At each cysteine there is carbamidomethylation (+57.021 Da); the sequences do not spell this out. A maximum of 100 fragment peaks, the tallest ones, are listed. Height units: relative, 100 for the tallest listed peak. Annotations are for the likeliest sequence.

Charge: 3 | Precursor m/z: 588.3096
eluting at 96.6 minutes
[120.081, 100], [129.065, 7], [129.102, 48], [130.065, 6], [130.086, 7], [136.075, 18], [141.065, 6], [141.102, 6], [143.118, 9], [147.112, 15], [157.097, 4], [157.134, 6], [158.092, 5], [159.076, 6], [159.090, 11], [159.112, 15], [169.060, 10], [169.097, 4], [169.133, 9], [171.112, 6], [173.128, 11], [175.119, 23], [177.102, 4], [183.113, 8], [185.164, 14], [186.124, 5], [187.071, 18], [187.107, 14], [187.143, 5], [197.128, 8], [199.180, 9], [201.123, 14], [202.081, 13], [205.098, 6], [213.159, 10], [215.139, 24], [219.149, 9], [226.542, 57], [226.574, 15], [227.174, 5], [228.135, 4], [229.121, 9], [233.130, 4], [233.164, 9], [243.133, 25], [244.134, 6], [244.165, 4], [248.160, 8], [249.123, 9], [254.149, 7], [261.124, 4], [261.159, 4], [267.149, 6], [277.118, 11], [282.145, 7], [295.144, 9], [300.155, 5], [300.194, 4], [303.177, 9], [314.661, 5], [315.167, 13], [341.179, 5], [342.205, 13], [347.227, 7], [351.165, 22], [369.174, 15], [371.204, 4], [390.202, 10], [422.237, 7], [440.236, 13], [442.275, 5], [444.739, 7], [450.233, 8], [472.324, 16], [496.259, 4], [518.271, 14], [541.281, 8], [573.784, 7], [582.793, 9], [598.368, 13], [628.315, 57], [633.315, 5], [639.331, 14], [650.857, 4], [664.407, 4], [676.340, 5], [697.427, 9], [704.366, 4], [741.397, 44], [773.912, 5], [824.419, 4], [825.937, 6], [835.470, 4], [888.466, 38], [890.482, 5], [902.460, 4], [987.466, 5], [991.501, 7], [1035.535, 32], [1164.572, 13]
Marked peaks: 175.12 y1 +R, 303.18 y3 +GA, 440.24 y4 +H, 541.28 y5 +T, 628.32 y6 +S, 314.66 y6^2, 741.40 y7 +I, 371.20 y7^2, 888.47 y8 +F, 444.74 y8^2, 1035.54 y9 +F, 518.27 y9^2, 1164.57 y10 +E, 582.79 y10^2, 639.33 y11^2 +L, 187.07 b2 +EG, 300.16 b3 +L, 158.09 y1-NH3, 573.78 y10-H2O^2, 169.06 b2-H2O, 282.15 b3-H2O, 369.17 b4-H2O, 159.08 a2, 300.19 int LSV, 342.21 int VLE, 390.20 int LEF, 120.08 imm. F
Peptide matches:
1. EGLSVLEFFISTHGAR: 0.99
PTMs: none; Elemental formula: C80H123N21O24; Error: +1.1 ppm; Bonds covered: 12 of 15; Organism: Fervidobacterium pennivorans

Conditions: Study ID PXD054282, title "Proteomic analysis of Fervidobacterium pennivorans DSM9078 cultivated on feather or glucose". In terms of species, the sample is from Fervidobacterium pennivorans DSM 9078. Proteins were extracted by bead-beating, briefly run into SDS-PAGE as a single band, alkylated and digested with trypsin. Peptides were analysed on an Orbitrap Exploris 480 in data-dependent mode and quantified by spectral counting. The sample: strain: DSM 9078; genome: CP003260. Digestion: trypsin. The instrument was Orbitrap Exploris 480.